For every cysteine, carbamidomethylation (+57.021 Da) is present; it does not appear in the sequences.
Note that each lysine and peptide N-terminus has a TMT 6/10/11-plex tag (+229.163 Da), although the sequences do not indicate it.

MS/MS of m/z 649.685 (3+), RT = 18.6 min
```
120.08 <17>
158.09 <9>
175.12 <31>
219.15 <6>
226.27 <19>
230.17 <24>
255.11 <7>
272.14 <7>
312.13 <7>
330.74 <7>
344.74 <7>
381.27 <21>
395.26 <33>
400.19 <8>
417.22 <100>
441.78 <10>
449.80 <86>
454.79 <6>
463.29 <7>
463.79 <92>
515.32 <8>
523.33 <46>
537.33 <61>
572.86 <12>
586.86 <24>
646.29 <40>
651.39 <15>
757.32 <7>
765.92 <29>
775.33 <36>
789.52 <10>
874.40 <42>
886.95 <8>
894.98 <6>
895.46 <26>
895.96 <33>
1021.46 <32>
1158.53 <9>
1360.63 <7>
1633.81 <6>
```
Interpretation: KTTHFVEGGDAGNR
Probability correct: 0.99
Next best: n/a
Elemental formula: C78[13C]8H137N23[15N]2O26
Intensity explained: 67%
Bond coverage: 9 of 13
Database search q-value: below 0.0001
Neutral mass: 1946.033 Da
Assigned peaks:
```
120.08 <17> [immonium F]
158.09 <9> [y1-17]
175.12 <31> [y1]
219.15 <6> [?]
226.27 <19> [?]
230.17 <24> [tag ion]
255.11 <7> [?]
272.14 <7> [y2-17]
312.13 <7> [?]
330.74 <7> [?]
344.74 <7> [b2^2+]
381.27 <21> [?]
395.26 <33> [b3^2+]
400.19 <8> [y4-17]
417.22 <100> [y4]
441.78 <10> [?]
449.80 <86> [?]
454.79 <6> [b4-18^2+]
463.29 <7> [?]
463.79 <92> [b4^2+]
515.32 <8> [?]
523.33 <46> [?]
537.33 <61> [b5^2+]
572.86 <12> [?]
586.86 <24> [b6^2+]
646.29 <40> [y7]
651.39 <15> [b7^2+]
757.32 <7> [y8-18]
765.92 <29> [b10^2+]
775.33 <36> [y8]
789.52 <10> [b3]
874.40 <42> [y9]
886.95 <8> [?]
894.98 <6> [?]
895.46 <26> [?]
895.96 <33> [?]
1021.46 <32> [y10]
1158.53 <9> [y11]
1360.63 <7> [y13]
1633.81 <6> [?]
```

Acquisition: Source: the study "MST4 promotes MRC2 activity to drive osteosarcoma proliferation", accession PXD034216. The sample material stems from Homo sapiens. The sample: strain: SaOS-2; material: osteosarcoma cells; tmt mix: MST4 overexpression and empty vector control, three replicates each. Digested with trypsin. MS instrument: Orbitrap Fusion | fragmentation: HCD.